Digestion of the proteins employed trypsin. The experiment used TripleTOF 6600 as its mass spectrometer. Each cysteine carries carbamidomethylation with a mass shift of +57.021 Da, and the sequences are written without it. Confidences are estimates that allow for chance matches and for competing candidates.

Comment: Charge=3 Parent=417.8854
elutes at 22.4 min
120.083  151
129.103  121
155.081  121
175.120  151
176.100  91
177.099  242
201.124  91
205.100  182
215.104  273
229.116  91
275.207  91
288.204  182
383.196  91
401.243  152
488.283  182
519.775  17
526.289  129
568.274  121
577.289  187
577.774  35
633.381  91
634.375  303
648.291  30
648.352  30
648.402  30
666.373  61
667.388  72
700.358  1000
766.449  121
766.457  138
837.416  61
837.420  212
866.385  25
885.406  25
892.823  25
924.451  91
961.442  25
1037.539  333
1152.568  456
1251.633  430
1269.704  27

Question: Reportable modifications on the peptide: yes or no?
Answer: The answer is no.

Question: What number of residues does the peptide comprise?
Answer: 11 residues long.

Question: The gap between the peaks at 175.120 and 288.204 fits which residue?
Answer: The spacing comes out at 113.084. That corresponds to leucine or isoleucine (L/I), residue mass 113.084.

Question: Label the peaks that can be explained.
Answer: y1 = 175.120, int. LS = 201.124, b2 = 215.104, y2 = 288.204, y4 = 488.283, y10-NH3²⁺ = 568.274, y6 = 700.358, y7 = 837.420, y8 = 924.451, y9 = 1037.539, y10 = 1152.568, precursor = 1251.633

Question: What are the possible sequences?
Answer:
1. VDLSHPDAELR - probable, 90%

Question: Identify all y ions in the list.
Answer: y1, y2, y4, y6, y7, y8, y9 and y10.

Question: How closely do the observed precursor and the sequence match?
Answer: theoretical_mz=417.8824; error=+7.1 ppm.